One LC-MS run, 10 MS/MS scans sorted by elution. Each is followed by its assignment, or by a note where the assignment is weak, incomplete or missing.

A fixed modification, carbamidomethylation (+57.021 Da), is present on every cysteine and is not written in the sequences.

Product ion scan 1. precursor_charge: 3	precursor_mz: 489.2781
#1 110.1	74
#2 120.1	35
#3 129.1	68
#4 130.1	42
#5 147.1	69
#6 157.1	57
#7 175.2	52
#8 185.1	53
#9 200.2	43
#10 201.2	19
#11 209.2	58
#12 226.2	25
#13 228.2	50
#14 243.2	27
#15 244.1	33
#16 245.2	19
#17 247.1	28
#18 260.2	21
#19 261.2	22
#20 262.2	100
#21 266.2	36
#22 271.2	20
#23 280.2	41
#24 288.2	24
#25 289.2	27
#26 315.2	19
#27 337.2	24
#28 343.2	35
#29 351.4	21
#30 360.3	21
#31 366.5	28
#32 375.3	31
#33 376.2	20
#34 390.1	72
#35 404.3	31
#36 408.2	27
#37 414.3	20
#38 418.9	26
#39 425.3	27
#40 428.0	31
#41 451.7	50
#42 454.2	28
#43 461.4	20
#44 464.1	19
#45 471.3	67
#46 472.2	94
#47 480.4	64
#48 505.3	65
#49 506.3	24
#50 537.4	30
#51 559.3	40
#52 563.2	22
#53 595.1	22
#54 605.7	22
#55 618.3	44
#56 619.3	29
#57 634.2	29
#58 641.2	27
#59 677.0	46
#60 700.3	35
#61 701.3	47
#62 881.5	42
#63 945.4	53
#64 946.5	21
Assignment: IAAHKPM(+15.99)AAPTTLK, probability 99%
Share of listed intensity explained: 38%; Cleavages seen: 11 of 13
Ions assigned: Imm-H = 110.1, y1 = 147.1, a2 = 157.1, b2 = 185.1, y9 = 945.4, a3 = 228.2, y13^3 = 451.7, y7 = 701.3, y13^2 = 677.0, b6 = 618.3, y5^2 = 280.2, y5 = 559.3, y12^3 = 428.0, y11^3 = 404.3, y10^2 = 537.4, b9^2 = 454.2, y2-NH3 = 243.2, y12^2 = 641.2, b8^2 = 418.9, y11^2 = 605.7, b5^2 = 261.2, y9 isotope = 946.5, y2 = 260.2, y7^2 = 351.4

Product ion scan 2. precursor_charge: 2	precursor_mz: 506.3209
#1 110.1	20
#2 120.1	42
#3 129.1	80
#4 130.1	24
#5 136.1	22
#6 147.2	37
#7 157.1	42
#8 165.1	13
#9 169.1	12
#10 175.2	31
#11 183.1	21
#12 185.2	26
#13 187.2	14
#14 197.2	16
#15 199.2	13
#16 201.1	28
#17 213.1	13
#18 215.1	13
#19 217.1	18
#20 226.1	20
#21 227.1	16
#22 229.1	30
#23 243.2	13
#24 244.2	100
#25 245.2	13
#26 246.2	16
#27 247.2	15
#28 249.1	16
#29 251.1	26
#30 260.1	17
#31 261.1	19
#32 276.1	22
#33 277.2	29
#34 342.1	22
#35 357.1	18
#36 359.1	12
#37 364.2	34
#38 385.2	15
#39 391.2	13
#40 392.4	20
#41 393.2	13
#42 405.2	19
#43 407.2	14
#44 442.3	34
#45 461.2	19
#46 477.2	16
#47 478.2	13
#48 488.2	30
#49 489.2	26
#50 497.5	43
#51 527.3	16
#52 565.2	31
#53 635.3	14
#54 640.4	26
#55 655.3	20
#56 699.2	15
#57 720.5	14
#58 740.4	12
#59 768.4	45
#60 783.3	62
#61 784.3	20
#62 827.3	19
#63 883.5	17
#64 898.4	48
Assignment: KYLLHIPK, probability 99%
Share of listed intensity explained: 32%; Cleavages seen: 6 of 7
Ions assigned: y2 = 244.2, y1-H2O = 129.1, b6 = 768.4, parent-H2O^2 = 497.5, y1 = 147.2, y7^2 = 442.3, Imm-Y = 136.1, b5 = 655.3, y2-H2O = 226.1, Imm-H = 110.1, b3 = 405.2, y3 = 357.1, y7 = 883.5, y4-NH3 = 477.2, y6 = 720.5

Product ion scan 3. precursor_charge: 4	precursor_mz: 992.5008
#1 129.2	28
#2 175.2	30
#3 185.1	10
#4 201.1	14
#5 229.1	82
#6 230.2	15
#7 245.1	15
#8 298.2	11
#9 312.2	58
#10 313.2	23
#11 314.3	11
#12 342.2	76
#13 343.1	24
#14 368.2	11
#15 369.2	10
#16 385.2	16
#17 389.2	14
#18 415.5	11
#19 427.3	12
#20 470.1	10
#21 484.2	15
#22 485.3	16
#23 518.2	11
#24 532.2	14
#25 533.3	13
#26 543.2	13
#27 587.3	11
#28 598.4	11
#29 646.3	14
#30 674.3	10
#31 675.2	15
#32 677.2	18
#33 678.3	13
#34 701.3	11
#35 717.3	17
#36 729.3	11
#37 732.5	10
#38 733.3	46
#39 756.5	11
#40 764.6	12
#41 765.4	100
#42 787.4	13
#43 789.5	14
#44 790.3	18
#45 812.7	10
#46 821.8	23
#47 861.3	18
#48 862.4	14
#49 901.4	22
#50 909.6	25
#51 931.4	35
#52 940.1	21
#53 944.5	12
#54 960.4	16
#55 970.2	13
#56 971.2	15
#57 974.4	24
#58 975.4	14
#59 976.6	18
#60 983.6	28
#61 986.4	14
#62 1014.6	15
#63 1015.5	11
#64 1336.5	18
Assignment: KTSSLSILAIAGVEPYQEKPGEEYM(+15.99)NEAQLSHFKR, probability 90%
Share of listed intensity explained: 16%; Cleavages seen: 12 of 34
Ions assigned: y1 = 175.2, y22^3 = 909.6, b9 = 901.4, y16^2 = 976.6, b7 = 717.3, b10 = 1014.6, y8 = 986.4, b11^2 = 543.2, y6 = 787.4, b18^2 = 944.5, y4 = 587.3, b10 isotope = 1015.5, y5 = 674.3

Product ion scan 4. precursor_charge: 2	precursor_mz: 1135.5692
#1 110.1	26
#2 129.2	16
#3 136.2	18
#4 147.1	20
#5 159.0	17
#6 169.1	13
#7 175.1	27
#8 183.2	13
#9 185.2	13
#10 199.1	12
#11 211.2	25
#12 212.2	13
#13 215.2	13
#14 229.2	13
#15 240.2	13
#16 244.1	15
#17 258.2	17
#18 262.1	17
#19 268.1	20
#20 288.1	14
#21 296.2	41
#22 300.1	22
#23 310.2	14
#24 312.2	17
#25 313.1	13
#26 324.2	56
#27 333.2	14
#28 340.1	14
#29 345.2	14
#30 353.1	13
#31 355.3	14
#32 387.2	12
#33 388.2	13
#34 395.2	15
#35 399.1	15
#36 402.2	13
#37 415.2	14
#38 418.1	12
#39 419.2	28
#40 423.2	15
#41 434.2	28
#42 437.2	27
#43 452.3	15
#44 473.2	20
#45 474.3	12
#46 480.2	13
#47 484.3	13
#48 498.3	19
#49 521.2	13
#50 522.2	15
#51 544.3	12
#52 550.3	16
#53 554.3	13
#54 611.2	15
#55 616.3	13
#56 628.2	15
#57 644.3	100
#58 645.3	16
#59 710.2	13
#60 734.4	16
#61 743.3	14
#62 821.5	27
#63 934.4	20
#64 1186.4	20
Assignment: HWLLCINNDTIM(+15.99)VPLTGEK, probability 99%
Share of listed intensity explained: 35%; Cleavages seen: 9 of 18
Ions assigned: y6 = 644.3, b2 = 324.2, a2 = 296.2, b3-H2O = 419.2, y4 = 434.2, b3 = 437.2, y1 = 147.1, Imm-W = 159.0, y1-H2O = 129.2, y6 isotope = 645.3, b4 = 550.3, a4 = 522.2, y7 = 743.3, y3 = 333.2, b5 = 710.2

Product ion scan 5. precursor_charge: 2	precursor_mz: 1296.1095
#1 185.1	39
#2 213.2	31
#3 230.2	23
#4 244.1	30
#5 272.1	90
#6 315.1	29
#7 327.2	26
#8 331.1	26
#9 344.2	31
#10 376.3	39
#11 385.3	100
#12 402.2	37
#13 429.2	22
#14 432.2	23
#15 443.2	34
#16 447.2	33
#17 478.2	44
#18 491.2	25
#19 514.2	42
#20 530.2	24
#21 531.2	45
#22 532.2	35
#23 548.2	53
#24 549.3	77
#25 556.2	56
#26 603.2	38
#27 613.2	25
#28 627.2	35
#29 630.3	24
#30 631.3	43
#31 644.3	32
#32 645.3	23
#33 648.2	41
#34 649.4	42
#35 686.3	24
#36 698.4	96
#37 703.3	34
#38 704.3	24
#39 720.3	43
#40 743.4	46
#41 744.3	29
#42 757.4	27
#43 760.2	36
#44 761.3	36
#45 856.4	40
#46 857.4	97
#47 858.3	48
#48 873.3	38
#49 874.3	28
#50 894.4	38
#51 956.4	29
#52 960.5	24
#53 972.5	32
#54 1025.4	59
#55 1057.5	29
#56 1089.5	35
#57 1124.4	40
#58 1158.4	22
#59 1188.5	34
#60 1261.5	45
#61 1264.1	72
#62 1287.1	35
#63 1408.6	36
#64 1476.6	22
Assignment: FSNEAVADDAVFHVEM(+15.99)DALEIPR, probability 99%
Share of listed intensity explained: 34%; Cleavages seen: 11 of 22
Ions assigned: y3 = 385.3, y6 = 698.4, y2 = 272.1, b5 = 549.3, b5-H2O = 531.2, b4 = 478.2, b6-NH3 = 631.3, y4 = 514.2, b6 = 648.2, parent-H2O^2 = 1287.1, y5 = 627.2, y9 = 1089.5, y10 = 1188.5, y17^2 = 972.5, y19^2 = 1057.5, b3-H2O = 331.1, b6-H2O = 630.3, y8 = 960.5

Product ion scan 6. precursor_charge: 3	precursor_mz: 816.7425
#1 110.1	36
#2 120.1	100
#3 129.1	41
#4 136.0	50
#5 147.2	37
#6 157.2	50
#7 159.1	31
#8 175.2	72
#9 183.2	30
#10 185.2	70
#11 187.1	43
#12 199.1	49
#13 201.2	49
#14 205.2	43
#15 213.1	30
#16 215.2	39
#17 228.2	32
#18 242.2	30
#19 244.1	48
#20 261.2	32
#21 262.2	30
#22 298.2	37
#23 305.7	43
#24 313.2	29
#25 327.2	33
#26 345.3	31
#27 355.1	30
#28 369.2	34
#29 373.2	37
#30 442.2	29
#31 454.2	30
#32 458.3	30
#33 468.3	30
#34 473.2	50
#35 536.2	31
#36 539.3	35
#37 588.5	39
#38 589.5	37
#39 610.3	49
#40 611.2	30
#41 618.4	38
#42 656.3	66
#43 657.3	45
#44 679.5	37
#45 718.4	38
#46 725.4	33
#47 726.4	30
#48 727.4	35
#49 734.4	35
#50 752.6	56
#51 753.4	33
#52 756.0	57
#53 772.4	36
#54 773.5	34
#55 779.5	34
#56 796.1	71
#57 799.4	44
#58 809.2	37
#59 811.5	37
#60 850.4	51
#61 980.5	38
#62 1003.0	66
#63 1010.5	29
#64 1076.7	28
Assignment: LALM(+15.99)NCLLHDIEGNLDHGGAIR, probability 90%
Share of listed intensity explained: 21%; Cleavages seen: 9 of 21
Ions assigned: y1 = 175.2, b2 = 185.2, b11^2 = 656.3, y14^2 = 752.6, y5 = 473.2, a2 or y1-H2O = 157.2, y6 = 610.3, b3 = 298.2, y15^2 = 809.2, Imm-H = 110.1, y7 = 725.4

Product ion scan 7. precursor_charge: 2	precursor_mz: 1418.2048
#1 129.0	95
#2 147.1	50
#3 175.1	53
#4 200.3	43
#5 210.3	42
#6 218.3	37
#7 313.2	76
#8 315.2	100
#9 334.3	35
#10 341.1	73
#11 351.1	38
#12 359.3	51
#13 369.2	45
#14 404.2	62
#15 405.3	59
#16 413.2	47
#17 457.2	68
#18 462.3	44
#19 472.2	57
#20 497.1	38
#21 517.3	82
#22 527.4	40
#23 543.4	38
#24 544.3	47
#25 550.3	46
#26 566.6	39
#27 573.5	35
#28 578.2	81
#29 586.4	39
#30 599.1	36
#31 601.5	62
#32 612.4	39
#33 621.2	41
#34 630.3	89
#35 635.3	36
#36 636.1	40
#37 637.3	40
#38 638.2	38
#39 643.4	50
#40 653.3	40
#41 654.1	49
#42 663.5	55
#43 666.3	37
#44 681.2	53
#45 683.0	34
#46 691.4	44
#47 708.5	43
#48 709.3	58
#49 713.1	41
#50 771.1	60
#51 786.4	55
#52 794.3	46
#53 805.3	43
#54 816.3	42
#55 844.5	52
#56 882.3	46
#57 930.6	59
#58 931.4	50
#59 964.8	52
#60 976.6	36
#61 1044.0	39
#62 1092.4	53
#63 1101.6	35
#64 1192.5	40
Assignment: VSVGDKTETGALIMIFDSAEGAADAAPAK, probability 70%; else FFGEDLPDQPSQPFEGLGSGVIIDAAK isolated at M+1, probability 10%
Another sequence also explains some of the peaks.
Ions assigned (first sequence): y3 = 315.2, y5 = 457.2, y1 = 147.1, y7 = 643.4, b8 = 816.3, b6 = 586.4, y2 = 218.3

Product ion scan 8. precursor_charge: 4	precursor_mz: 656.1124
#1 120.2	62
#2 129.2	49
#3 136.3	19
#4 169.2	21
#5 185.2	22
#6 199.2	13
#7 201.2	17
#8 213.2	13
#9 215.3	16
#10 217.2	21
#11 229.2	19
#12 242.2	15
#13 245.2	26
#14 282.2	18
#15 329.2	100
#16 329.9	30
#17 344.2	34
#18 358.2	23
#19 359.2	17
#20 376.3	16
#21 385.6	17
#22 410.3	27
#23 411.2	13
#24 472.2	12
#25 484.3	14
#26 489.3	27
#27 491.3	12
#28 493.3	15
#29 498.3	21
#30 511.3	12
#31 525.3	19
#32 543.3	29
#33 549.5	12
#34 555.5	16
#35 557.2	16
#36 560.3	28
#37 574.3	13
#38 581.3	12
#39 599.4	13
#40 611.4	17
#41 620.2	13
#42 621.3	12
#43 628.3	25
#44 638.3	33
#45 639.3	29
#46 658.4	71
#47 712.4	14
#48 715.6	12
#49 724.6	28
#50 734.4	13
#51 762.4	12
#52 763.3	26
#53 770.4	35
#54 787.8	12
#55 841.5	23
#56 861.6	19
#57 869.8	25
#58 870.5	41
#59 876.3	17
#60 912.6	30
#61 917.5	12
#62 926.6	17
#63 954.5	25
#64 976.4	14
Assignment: ELKLDYTLKPMDFSGIIPALQTK, probability 99%
Share of listed intensity explained: 33%; Cleavages seen: 11 of 22
Ions assigned: y6^2 = 329.2, Imm-F = 120.2, y1-H2O = 129.2, y7 = 770.4, b12^2 = 724.6, y5 = 560.3, y4 = 489.3, y3-H2O = 358.2, b14^2 = 841.5, b16^2 = 926.6, y3 = 376.3, b4 = 484.3, b8 = 976.4, b5 = 599.4, y4-NH3 = 472.2, y15^3 = 549.5, b6 = 762.4

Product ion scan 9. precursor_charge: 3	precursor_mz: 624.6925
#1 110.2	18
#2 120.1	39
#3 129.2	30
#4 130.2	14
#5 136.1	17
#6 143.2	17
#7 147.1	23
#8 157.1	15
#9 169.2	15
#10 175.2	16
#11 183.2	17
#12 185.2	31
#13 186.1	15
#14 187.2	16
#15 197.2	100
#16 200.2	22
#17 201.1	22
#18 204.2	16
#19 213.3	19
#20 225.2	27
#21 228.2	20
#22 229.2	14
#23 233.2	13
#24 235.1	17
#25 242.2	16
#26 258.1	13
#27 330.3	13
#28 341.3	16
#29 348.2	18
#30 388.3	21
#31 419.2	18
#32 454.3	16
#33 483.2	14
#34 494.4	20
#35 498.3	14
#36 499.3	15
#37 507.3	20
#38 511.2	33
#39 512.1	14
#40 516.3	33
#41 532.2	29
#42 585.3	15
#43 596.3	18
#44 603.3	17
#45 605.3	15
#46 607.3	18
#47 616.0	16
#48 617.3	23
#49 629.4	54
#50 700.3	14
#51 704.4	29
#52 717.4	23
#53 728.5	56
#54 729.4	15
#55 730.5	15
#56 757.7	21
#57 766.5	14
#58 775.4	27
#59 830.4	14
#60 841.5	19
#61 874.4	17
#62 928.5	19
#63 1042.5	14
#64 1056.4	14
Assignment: M(+15.99)SLALANLNSLVLQLQK, probability 99%
Share of listed intensity explained: 40%; Cleavages seen: 14 of 16
Ions assigned: y6 = 728.5, y5 = 629.4, a1 = 120.1, y4 = 516.3, y1-H2O = 129.2, b5 = 532.2, b7 = 717.4, y1 = 147.1, y3 = 388.3, b10-H2O^2 = 507.3, y8 = 928.5, y7 = 841.5, b4 = 419.2, b3 = 348.2, b6 = 603.3, b2 = 235.1, b6-H2O = 585.3, y4-NH3 = 499.3, y6 isotope = 729.4, y4-H2O = 498.3, y9 = 1042.5, b8 = 830.4, b7-NH3 = 700.3, y2-NH3 = 258.1

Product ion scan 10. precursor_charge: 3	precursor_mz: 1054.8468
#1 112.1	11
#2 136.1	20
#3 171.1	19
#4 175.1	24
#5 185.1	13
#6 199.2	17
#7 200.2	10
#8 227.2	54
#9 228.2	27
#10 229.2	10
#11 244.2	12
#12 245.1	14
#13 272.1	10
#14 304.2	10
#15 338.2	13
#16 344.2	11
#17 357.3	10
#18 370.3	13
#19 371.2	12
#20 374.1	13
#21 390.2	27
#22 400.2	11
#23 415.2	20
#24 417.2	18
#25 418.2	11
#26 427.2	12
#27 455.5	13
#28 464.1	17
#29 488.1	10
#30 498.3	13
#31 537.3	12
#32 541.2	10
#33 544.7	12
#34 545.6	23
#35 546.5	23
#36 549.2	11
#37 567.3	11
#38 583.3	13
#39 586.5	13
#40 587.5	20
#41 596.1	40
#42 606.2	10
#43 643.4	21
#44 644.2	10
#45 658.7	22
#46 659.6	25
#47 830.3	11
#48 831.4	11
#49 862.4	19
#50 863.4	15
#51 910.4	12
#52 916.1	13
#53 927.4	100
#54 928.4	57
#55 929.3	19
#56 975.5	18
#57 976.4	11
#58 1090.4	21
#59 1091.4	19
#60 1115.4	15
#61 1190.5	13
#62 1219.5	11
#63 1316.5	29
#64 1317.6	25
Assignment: VAAGAGASNYINTIAVEDEPEYPGNLELER, probability 99%
Share of listed intensity explained: 46%; Cleavages seen: 15 of 29
Ions assigned: y8 = 927.4, y8 isotope = 928.4, b13^2 = 596.1, y11 = 1316.5, y11 isotope = 1317.6, y1 = 175.1, y9 = 1090.4, Imm-Y = 136.1, b2 = 171.1, y9 isotope = 1091.4, b10 = 862.4, b11 = 975.5, y3 = 417.2, b5 = 370.3, b13 = 1190.5, b7 = 498.3, y8-NH3 = 910.4, b6 = 427.2, y7 = 830.3, y3-NH3 = 400.2, y10 = 1219.5, b8-H2O = 567.3, b11 isotope = 976.4, y2 = 304.2

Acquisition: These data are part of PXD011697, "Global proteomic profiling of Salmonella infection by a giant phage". Sample species: Salmonella phage SPN3US. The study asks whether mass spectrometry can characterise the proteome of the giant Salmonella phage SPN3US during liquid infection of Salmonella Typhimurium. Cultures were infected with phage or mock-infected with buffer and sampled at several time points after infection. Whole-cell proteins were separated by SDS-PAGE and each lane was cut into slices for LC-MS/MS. Sample details: material: cells; medium: M9CA medium with glucose. Peptides were generated by digestion with trypsin. Run on Orbitrap Fusion Lumos. The fragment scans are low resolution (about ±0.5 m/z).